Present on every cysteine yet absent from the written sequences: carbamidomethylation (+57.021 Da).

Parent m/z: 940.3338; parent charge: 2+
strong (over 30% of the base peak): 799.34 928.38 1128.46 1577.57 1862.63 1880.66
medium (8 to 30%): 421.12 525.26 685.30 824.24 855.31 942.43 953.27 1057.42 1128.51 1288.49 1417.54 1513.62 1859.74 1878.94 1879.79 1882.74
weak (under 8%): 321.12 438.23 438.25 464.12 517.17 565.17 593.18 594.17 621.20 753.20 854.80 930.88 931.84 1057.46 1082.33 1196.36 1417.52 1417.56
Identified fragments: [(438.23, "y3"), (525.26, "y4"), (685.30, "y5"), (799.34, "y6"), (928.38, "y7"), (1057.42, "y8"), (1128.46, "y9"), (1288.49, "y10"), (464.12, "b4")]
Proposed peptide: GDMCQCAEENCSYQK, probability 99%
Modified residues: only the fixed ones; Molecular formula: C71H110N22O30S4; Mass error: -5.9 ppm; Bonds covered: 9 of 14; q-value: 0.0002; Observed mass: 1878.653 Da

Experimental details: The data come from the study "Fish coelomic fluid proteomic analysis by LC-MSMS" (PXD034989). Peptides were produced with trypsin as the protease. The experiment used timsTOF Pro as its mass spectrometer.